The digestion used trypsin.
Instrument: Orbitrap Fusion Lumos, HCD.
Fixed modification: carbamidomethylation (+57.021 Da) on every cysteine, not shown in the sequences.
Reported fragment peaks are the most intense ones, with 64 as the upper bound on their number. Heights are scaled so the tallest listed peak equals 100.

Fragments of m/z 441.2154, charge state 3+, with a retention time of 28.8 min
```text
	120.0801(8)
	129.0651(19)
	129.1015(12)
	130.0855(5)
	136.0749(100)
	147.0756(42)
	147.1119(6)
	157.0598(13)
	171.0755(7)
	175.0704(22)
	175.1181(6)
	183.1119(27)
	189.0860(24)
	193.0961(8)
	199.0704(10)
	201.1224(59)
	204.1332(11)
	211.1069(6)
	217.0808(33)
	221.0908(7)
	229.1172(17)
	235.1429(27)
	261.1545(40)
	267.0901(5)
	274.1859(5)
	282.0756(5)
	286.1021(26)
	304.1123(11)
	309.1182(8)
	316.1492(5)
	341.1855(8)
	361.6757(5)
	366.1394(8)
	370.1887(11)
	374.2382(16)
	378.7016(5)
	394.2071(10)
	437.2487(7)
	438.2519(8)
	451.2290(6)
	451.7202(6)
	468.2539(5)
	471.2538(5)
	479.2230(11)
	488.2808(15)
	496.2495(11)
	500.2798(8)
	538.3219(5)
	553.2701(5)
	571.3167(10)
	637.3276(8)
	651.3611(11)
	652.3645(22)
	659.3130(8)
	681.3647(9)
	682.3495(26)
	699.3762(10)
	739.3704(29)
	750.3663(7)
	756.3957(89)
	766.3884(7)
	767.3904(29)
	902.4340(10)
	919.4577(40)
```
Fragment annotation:
- 129.1015: y1-H2O
- 130.0855: y1-NH3
- 136.0749: imm(Y)
- 147.0756: a2
- 147.1119: y1
- 157.0598: b2-H2O
- 175.0704: b2
- 189.0860: int(SE-CO)
- 193.0961: int(YG-CO)
- 199.0704: int(SE-H2O)
- 201.1224: int(EV-CO)
- 204.1332: y2
- 211.1069: int(EV-H2O)
- 217.0808: int(SE)
- 221.0908: int(YG)
- 229.1172: int(EV)
- 261.1545: y3
- 286.1021: b3-H2O
- 304.1123: b3
- 316.1492: int(SEV)
- 341.1855: y7-H2O++
- 370.1887: y8-NH3++
- 374.2382: y4
- 378.7016: y8++
- 451.2290: y9-H2O++
- 451.7202: y9-NH3++
- 471.2538: y5-NH3
- 488.2808: y5
- 571.3167: y6
- 681.3647: y7-H2O
- 682.3495: y7-NH3
- 699.3762: y7
- 739.3704: y8-NH3
- 756.3957: y8
- 902.4340: y9-NH3
- 919.4577: y9
Best match: SSEVYGQT(-h2o)NIGGK - good, 90%
Molecular formula: C56H88N16O21
Monoisotopic mass: 1320.6310 Da
Matched intensity: 72%
Neutral mass: 1320.624 Da
Residues whose order the peaks leave open: none